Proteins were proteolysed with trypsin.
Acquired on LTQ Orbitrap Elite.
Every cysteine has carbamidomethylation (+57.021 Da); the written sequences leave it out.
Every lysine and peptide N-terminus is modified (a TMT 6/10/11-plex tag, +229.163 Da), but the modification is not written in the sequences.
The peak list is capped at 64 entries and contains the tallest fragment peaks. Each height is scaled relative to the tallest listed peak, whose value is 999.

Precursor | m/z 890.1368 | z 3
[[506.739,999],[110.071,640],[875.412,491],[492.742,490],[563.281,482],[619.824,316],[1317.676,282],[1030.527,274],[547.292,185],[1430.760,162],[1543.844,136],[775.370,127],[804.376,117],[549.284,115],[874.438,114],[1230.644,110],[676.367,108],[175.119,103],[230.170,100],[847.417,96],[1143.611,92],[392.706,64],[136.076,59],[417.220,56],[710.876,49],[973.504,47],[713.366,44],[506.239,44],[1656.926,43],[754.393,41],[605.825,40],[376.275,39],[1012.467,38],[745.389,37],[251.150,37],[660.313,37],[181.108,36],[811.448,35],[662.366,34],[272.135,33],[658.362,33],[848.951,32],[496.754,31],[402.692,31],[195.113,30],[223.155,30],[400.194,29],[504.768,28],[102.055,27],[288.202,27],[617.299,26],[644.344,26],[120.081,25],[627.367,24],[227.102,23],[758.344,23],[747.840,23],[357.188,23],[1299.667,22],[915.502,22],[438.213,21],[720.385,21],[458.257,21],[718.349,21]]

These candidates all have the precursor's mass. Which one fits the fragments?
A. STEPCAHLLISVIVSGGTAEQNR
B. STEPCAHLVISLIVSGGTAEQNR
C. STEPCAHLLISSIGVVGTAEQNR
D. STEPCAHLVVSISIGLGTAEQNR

STEPCAHLLISSIGVVGTAEQNR, listed as C.

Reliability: 0.99
Peak identities:
175.119  y_1 +R
417.220  y_3 +QN
617.299  y_5 +AE
718.349  y_6 +T
775.370  y_7 +G
874.438  y_8 +V
973.504  y_9 +V
1030.527  y_10 +G
1143.611  y_11 +I
1230.644  y_12 +S
1317.676  y_13 +S
1430.760  y_14 +I
1543.844  y_15 +L
1656.926  y_16 +L
547.292  b_3 +STE
644.344  b_4 +P
804.376  b_5 +C
875.412  b_6 +A
1012.467  b_7 +H
506.739  b_7^2+
563.281  b_8^2+ +L
619.824  b_9^2+ +L
676.367  b_10^2+ +I
272.135  y_2-17
400.194  y_3-17
758.344  y_7-17
1299.667  y_13-18
710.876  b_11-18^2+
754.393  b_12-18^2+
847.417  a_6
223.155  int(HL-28)
227.102  int(EP)
251.150  int(HL)
102.055  immonium E
110.071  immonium H
230.170  intact tag